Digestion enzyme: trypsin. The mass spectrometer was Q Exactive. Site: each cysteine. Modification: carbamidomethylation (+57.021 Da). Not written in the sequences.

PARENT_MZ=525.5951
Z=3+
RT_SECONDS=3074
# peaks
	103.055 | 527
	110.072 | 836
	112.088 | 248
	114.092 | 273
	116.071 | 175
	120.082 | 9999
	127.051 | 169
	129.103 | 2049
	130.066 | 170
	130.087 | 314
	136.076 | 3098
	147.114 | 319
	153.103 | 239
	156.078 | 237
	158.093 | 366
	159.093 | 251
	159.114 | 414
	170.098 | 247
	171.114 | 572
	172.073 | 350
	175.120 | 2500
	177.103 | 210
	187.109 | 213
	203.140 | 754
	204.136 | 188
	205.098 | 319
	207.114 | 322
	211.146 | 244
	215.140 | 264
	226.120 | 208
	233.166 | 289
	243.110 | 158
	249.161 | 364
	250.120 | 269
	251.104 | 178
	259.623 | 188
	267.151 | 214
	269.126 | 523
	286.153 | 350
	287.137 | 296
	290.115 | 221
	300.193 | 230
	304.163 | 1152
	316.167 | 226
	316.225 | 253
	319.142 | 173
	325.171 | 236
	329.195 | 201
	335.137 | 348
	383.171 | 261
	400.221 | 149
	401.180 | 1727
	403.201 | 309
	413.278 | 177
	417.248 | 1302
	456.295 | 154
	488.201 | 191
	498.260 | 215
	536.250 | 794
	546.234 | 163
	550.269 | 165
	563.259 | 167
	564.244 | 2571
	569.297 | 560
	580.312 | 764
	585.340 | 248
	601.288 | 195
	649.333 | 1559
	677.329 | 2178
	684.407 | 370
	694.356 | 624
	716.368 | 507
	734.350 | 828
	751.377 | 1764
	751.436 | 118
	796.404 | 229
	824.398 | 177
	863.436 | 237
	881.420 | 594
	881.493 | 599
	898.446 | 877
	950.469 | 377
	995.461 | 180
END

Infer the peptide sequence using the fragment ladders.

Precursor neutral mass is 1573.763 Da (m/z 525.5951, charge state 3+).

Take water plus a proton (19.018) as the start and read the y series from the C-terminus:
y1 175.120: +156.102 = R
y2 304.163: +129.043 = E
y3 417.248: +113.085 = L/I
y4 580.312: +163.064 = Y
y5 694.356: +114.044 = N
y6 751.377: +57.021 = G
y7 898.446: +147.069 = F
Final y -> MH+: 676.32 = a gap, left open

The b ladder begins at 1.007 (a proton) and is read from the N-terminus:
b2 286.153: +285.146 = a gap, perhaps E + R, or V + W
b3 401.180: +115.027 = D
b4 564.244: +163.064 = Y
b5 677.329: +113.085 = L/I
b6 824.398: +147.069 = F
b7 881.420: +57.022 = G
b8 995.461: +114.041 = N

From these steps alone: [285.146 Da]DYLFGNYLER. L = Leu or Ile.

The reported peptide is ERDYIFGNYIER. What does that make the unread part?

ER accounts for the 285.146 gap (calc. 285.144).
The whole peptide comes to 1573.753 Da, against 1573.763 measured.

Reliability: almost certain
Labelled peaks: [(120.082, "immonium F"), (136.076, "immonium Y"), (564.244, "b4+"), (175.120, "y1+"), (677.329, "b5+"), (751.377, "y6+"), (401.180, "b3+"), (649.333, "a5+"), (417.248, "y3+"), (304.163, "y2+"), (898.446, "y7+"), (734.350, "y6-NH3+"), (536.250, "a4+"), (580.312, "y4+"), (694.356, "y5+"), (881.420, "b7+"), (269.126, "b2-NH3+"), (158.093, "y1-NH3+"), (172.073, "int(GN)"), (286.153, "b2+"), (335.137, "int(GNY)"), (205.098, "int(FG)"), (287.137, "y2-NH3+"), (383.171, "b3-H2O+"), (112.088, "immonium R-NH3"), (796.404, "a6+"), (177.103, "int(FG-CO)"), (995.461, "b8+"), (824.398, "b6+"), (319.142, "int(FGN)"), (546.234, "b4-H2O+"), (400.221, "y3-NH3+")]